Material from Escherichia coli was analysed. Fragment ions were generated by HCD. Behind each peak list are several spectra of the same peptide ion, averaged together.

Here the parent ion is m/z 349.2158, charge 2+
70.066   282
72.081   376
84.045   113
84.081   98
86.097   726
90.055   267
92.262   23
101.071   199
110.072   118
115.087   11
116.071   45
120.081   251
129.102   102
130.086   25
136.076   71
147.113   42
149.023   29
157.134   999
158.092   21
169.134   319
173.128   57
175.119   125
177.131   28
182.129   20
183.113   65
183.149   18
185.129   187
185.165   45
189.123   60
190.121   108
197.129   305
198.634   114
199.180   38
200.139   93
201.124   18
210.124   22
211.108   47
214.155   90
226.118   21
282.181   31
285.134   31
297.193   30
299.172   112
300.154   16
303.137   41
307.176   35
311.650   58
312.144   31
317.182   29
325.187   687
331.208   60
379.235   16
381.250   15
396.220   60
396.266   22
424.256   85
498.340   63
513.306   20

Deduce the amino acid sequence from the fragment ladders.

Precursor m/z = 349.2158, charge = 2+, neutral mass = 696.417 Da.

The y-ion series, read from the C-terminus, with a start of 19.018 (water plus a proton):
y1 90.055: +71.037 = A
y2 189.123: +99.068 = V
y3 317.182: +128.059 = Q
y5 513.306: +196.124 = a mass that would fit P + V
Spacing between the final y ion and MH+: 184.12 = a mass that would fit A + L/I

The b-ion series, read from the N-terminus, with a start of 1.007 (one proton):
b2 185.129: +184.122 = a mass that would fit A + L/I
b3 282.181: +97.052 = P
b4 381.250: +99.069 = V
MH+ - H2O - last b ion: 298.16 = a stretch that the mass alone does not identify

Combined: [184.122 Da]PVQVA. These steps give only the mass of each gap.

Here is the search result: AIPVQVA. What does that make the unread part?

AI accounts for the 184.122 gap (calc. 184.121).
Whole peptide: calculated 696.417 Da, measured 696.417.

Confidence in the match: 99%
Fragment matches:
90.055,y(1)+
189.123,y(2)+
317.182,y(3)+
513.306,y(5)+
185.129,b(2)+
282.181,b(3)+
381.250,b(4)+
299.172,y(3)-H2O+
300.154,y(3)-NH3+
157.134,a(2)+
169.134,internal PV-CO
197.129,internal PV
325.187,internal PVQ
424.256,internal PVQV
70.066,imm P
72.081,imm V
84.045,imm Q-NH3
86.097,imm L/I
101.071,imm Q